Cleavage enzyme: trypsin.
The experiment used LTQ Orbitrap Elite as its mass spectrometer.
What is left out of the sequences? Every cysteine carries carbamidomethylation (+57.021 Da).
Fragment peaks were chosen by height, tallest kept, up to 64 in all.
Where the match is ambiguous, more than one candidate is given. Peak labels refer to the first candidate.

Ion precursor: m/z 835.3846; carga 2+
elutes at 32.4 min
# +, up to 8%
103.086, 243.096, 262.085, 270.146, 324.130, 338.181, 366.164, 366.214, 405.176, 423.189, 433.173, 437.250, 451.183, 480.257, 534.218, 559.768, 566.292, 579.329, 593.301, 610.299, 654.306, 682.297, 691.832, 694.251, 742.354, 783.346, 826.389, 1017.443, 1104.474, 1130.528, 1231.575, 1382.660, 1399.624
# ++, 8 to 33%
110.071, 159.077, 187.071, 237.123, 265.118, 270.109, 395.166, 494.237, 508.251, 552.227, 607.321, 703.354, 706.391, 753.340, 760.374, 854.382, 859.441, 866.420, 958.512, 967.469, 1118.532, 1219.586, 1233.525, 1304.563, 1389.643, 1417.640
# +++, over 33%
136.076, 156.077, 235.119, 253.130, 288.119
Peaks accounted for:
mz,ion
110.071,imm H
136.076,imm Y
156.077,y1
159.077,a2
187.071,b2
235.119,y2-18
237.123,internal-TY-28
253.130,y2
262.085,internal-TC
265.118,internal-TY
270.109,b3-18
288.119,b3
324.130,internal-GHE
366.164,internal-TYT
366.214,y3
395.166,internal-GHEA
423.189,a4
433.173,b4-18
437.250,y4
451.183,b4
534.218,b5-18
552.227,b5
559.768,y10^2
566.292,y5
610.299,y11^2
691.832,y12^2
694.251,b6-18
703.354,y6
742.354,y13^2
760.374,y7
826.389,parent-18^2
859.441,y8
958.512,y9
1104.474,b10
1118.532,y10
1219.586,y11
1233.525,b11
1304.563,b12
1382.660,y12
1389.643,a13
1399.624,b13-18
1417.640,b13
Possible sequences:
1. GETYTCVVGHEALPH (confidence 0.99)
Modifications: only the fixed ones
Chemical formula: C72H108N20O24S
Precursor mass error: -1.2 ppm
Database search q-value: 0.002
Specificity: one end was not made by the enzyme
Order not shown by the fragments: G1-E2